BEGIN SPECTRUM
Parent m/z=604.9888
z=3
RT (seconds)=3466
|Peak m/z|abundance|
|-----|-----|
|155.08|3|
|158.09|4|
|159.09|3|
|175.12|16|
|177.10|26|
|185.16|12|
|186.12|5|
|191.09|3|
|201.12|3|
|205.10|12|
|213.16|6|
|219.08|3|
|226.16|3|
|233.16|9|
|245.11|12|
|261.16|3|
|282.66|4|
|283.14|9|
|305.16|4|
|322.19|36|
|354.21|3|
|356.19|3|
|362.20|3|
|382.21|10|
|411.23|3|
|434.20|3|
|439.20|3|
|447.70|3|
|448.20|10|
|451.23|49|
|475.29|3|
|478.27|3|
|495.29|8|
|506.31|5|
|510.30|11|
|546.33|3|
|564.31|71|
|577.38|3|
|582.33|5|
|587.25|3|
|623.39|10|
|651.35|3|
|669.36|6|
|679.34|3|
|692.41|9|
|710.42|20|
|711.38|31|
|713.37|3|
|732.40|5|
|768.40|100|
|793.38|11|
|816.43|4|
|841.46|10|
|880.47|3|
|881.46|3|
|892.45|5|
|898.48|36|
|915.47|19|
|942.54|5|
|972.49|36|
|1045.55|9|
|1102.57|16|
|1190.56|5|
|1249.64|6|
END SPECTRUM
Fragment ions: y1 +R (175.12), y2 +F (322.19), y3 +E (451.23), y4 +I (564.31), y4++ (282.66), y5 +F (711.38), y5++ (356.19), y6 +G (768.40), y7 +F (915.47), y8 +G (972.49), y10 +SM (1190.56), b2 +KP (226.16), b4 +GQ (411.23), b5 +V (510.30), b6 +L (623.39), b7 +S (710.42), b8 +M (841.46), b9 +G (898.48), b10 +F (1045.55), b11 +G (1102.57), b12 +F (1249.64), y1-NH3 (158.09), y2-NH3 (305.16), y3-NH3 (434.20), b7-H2O (692.41), b9-H2O (880.47), b9-NH3 (881.46), int. PG (155.08), int. GF-CO (177.10), int. VL-CO (185.16), int. SM-CO (191.09), int. LS (201.12), int. GF (205.10), int. VL (213.16), int. SM (219.08), int. FI-CO (233.16), int. FI (261.16), int. PGQ (283.14), int. PGQV (382.21), int. PGQVL (495.29), int. PGQVLS (582.33)
Top candidate: KPGQVLSMGFGFIEFR
Certainty: very strong
Modifications: none | Chemical formula: C85H129N21O21S | Mass error: +2.9 ppm | Bonds covered: 13 of 15 | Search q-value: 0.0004

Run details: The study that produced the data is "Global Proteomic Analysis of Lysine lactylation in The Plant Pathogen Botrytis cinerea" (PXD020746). The sample: organism: Botrytis cinerea; strain: B05.10; material: mycelium; genotype: wild type; medium: YEPD; extract: anti-lactyllysine enriched tryptic peptides. For digestion, trypsin was used. Data were collected with HCD fragmentation on Q Exactive HF.